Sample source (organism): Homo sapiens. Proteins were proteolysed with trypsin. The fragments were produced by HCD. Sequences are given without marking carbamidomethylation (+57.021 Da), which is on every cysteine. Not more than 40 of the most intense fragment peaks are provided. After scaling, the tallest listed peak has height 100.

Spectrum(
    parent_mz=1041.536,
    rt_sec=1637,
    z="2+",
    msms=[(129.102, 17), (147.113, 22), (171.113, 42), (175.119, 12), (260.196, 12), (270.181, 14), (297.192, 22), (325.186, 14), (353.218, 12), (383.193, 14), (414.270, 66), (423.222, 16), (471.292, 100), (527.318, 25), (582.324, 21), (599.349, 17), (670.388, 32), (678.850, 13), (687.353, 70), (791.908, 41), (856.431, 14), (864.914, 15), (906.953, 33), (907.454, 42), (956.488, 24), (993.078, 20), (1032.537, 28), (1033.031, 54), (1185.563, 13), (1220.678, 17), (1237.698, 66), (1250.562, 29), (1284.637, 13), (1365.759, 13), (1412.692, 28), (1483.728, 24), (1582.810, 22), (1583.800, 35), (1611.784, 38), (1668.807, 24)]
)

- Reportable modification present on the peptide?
  No, none.

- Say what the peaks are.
  147.11 y(1)
260.20 y(2)
414.27 y(4)
471.29 y(5)
599.35 y(6)
670.39 y(7)
1237.70 y(12)
1365.76 y(13)
1582.81 y(15)
791.91 y(15)^2
856.43 y(16)^2
906.95 y(17)^2
956.49 y(18)^2
171.11 b(2)
270.18 b(3)
1185.56 b(11)
1284.64 b(12)
1412.69 b(13)
1483.73 b(14)
1611.78 b(15)
1668.81 b(16)
129.10 y(1)-H2O
582.32 y(6)-NH3
1220.68 y(12)-NH3
353.22 b(4)-H2O
1583.80 a(15)
1032.54 parent-H2O^2
1033.03 parent-NH3^2
325.19 int(GPGL)
907.45 y(17)^2 iso1

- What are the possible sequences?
  VAVTEGCQPSRVQAQGPGLK
ID confidence: very strong, 99%
Other candidates: nothing close

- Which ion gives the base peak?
  The m/z 471.292 peak is y(5), meaning the last 5 residues (GPGLK), charge 1+.

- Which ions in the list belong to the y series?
  y1, y2, y4, y5, y6, y7, y12, y13, y15, y16, y17 and y18.

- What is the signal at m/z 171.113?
  That's b(2) at m/z 171.113, in other words the first 2 residues (VA), charge 1+.